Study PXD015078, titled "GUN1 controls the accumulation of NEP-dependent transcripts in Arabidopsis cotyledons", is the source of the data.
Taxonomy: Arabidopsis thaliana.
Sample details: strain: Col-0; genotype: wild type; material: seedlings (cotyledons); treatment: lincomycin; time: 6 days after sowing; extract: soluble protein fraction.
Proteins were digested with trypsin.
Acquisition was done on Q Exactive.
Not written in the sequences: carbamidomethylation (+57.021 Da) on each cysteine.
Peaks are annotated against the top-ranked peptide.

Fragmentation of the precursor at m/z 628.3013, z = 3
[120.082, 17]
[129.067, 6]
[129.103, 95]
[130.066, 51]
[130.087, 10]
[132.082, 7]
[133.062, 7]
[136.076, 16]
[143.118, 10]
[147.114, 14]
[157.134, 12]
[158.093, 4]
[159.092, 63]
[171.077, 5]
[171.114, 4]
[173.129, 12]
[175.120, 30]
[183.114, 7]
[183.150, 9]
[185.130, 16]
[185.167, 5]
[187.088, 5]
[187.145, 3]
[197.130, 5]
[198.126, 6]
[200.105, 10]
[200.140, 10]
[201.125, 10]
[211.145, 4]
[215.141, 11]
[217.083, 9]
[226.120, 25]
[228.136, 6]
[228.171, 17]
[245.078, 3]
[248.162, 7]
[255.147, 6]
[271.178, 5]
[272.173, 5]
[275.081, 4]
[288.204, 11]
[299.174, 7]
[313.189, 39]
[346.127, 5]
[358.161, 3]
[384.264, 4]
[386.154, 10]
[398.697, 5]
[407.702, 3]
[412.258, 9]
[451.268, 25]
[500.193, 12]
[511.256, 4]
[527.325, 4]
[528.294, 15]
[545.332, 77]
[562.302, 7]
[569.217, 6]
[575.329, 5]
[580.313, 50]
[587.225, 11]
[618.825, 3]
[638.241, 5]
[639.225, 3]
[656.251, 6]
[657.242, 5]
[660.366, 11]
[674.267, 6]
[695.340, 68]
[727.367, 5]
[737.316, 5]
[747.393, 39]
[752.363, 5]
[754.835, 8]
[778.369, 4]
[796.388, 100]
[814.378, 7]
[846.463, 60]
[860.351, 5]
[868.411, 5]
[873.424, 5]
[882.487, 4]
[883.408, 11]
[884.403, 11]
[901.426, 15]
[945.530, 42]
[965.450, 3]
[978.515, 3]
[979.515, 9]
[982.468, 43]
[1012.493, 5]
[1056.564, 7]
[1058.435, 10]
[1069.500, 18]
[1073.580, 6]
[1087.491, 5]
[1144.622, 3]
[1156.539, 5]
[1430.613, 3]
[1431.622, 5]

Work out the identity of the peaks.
{"136.076": "immonium Y", "158.093": "y1-NH3", "159.092": "immonium W", "175.120": "y1", "211.145": "b2-NH3", "228.171": "b2", "271.178": "y2-NH3", "288.204": "y2", "346.127": "internal-TDE", "386.154": "internal-PQC", "398.697": "y6²⁺", "407.702": "b7²⁺", "451.268": "y3", "500.193": "internal-PQCN", "562.302": "y4-H2O", "580.313": "y4", "587.225": "internal-PQCNS", "695.340": "y5", "727.367": "b6", "778.369": "y6-H2O", "796.388": "y6", "873.424": "a8", "883.408": "b8-H2O", "884.403": "b8-NH3", "901.426": "b8", "965.450": "y7-NH3", "982.468": "y7", "1069.500": "y8", "1156.539": "y9", "1430.613": "y11"}

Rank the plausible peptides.
KVPQCNSSWTDEYIR
P(correct): 0.99
Not ruled out: none